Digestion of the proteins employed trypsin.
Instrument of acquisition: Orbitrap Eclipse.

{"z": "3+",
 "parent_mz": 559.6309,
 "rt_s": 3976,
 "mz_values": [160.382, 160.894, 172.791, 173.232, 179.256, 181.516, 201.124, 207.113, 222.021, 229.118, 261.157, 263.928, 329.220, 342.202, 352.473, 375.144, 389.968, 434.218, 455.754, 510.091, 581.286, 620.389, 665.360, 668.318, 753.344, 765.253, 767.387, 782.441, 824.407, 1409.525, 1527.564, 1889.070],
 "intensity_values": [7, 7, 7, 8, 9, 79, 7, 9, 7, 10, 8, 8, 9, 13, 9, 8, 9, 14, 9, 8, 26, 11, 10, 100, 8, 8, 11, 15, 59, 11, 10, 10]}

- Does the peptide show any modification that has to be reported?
  None.

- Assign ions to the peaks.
  201.12 = a2, 229.12 = b2, 342.20 = b3, 434.22 = y3, 581.29 = y4, 668.32 = y5, 767.39 = y6, 782.44 = b7, 824.41 = y7

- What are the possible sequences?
  LDILVNNAGVSFMQR (0.99)

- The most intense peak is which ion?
  m/z: 668.318 | Ion: y5 | Description: the last 5 residues (SFMQR), charge 1+

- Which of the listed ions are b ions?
  b2, b3 and b7.

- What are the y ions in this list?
  y3, y4, y5, y6 and y7.